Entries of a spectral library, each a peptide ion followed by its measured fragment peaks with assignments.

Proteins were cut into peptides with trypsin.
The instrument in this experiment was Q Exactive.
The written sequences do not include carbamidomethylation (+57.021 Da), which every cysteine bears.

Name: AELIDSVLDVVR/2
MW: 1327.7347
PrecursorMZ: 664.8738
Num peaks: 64
155.0805 6
158.0922 6 y1-NH3
159.0909 8
169.0960 2
171.1480 2
173.0916 24 a2
175.1183 31 y1
185.1636 2
199.1621 2
199.1796 47 int. LI-CO
201.0862 84 b2
201.1219 3 int. ID-CO
206.0990 15
215.1382 6 int. EL-CO
227.1745 20 int. LI
229.1172 2 int. ID
233.1636 8
243.1329 2 int. EL
251.1202 83
253.1171 2
261.1580 6
269.1475 2
274.1857 6 y2
279.1151 52
286.1747 8 a3
314.1696 55 b3
331.2069 12
342.2007 8 int. LID
373.2540 18 y3
375.2341 12
392.1993 16
399.2586 2 a4
427.2523 3 b4
460.2499 3
488.2822 10 y4
601.3642 25 y5
607.3146 8
700.4368 12 y6
704.3373 3
704.8526 2
708.3628 24
779.3873 2
787.4645 44 y7
797.8848 6
802.4427 5
805.3858 2
823.3907 40
845.9109 6
846.4148 17
847.4060 5
881.4365 5
881.9345 29
884.4730 3 y8-H2O
885.4695 6 y8-NH3
902.3119 3
902.4905 100 y8
936.4744 36
990.5289 7
1015.5757 40 y9
1049.5565 34
1128.6572 15 y10
1159.6064 3
1160.6044 3
1196.6323 7
Posterior probability: 99%